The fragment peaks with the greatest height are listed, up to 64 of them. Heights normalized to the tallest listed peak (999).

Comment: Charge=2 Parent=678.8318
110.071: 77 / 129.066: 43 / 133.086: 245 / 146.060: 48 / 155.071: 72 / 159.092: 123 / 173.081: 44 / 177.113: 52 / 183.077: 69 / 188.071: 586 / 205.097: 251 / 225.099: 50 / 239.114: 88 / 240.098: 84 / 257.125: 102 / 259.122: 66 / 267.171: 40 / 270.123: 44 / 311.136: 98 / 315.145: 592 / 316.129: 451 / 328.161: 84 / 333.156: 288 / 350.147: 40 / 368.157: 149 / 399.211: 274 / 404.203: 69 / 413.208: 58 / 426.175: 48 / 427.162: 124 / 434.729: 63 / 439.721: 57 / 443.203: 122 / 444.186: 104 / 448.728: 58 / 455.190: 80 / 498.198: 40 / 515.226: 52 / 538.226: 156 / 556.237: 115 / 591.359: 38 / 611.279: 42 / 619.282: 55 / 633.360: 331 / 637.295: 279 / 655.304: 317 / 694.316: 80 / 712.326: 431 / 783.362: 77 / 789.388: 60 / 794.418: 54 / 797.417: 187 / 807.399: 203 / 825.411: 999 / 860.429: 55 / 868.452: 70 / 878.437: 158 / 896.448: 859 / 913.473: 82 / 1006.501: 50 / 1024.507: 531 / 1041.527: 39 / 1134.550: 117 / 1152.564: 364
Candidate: TEHSTVGLAQQW (confidence 0.98)
Calculated mass: 1355.6470 Da | Share of listed intensity explained: 72% | Bonds covered: 9 of 11 | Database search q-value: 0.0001 | Protein: Spectrin alpha chain, non-erythrocytic 1 (SPTAN1, Q13813) | Protein positions: 2283-2294 | Taxon: Homo sapiens | Precursor neutral mass: 1355.649 Da
Assigned peaks: 110.071 (immonium H), 159.092 (immonium W), 205.097 (y1), 225.099 (int(HS)), 257.125 (int(QQ)), 315.145 (y2-18), 316.129 (y2-17), 328.161 (int(AQQ)), 333.156 (y2), 350.147 (b3-18), 368.157 (b3), 404.203 (b8-18^2), 413.208 (b8^2), 439.721 (b9-18^2), 443.203 (y3-18), 444.186 (y3-17), 448.728 (b9^2), 455.190 (b4), 515.226 (y4-17), 538.226 (b5-18), 556.237 (b5), 637.295 (b6-18), 655.304 (b6), 694.316 (b7-18), 712.326 (b7), 797.417 (a8), 807.399 (b8-18), 825.411 (b8), 868.452 (a9), 878.437 (b9-18), 896.448 (b9), 1006.501 (b10-18), 1024.507 (b10), 1134.550 (b11-18), 1152.564 (b11)

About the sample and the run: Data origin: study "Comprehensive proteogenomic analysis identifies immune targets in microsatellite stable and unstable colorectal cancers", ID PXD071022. The sample originates from Homo sapiens. No enzymatic digestion preceded the measurement of these peptides. MS instrument: Orbitrap Ascend.